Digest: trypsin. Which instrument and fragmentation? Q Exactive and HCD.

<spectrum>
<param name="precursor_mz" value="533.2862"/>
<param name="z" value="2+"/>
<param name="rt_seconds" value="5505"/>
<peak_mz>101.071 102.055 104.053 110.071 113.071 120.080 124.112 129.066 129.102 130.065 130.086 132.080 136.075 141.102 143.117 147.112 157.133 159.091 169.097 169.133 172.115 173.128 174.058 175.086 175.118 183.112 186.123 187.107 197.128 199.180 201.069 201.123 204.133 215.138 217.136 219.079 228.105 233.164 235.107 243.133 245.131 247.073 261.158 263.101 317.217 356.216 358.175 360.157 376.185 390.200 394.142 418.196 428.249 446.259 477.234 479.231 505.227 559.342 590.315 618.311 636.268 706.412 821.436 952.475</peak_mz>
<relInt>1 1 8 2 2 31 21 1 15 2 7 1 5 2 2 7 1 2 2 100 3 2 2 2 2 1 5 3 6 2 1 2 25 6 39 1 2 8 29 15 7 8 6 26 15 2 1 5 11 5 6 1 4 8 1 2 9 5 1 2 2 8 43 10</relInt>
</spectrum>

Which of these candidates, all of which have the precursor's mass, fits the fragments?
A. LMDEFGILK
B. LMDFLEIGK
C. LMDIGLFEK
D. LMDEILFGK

The answer is B.

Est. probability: 99%
Annotation: 821.436: y7, 217.136: a2, 120.080: imm. F, 235.107: DF-28 internal, 263.101: DF internal, 204.133: y2, 317.217: y3, 129.102: y1-18, 243.133: LE internal, 376.185: DFL internal, 952.475: y8, 505.227: DFLE internal, 446.259: y4, 247.073: MD internal, 233.164: FL-28 internal, 104.053: imm. M, 706.412: y6, 130.086: y1-17, 147.112: y1, 245.131: b2, 215.138: LE-28 internal, 261.158: FL internal, 394.142: MDF internal, 186.123: y2-18, 559.342: y5, 360.157: b3, 390.200: FLE internal, 428.249: y4-18, 187.107: y2-17, 356.216: LEI internal, 219.079: MD-28 internal, 102.055: imm. E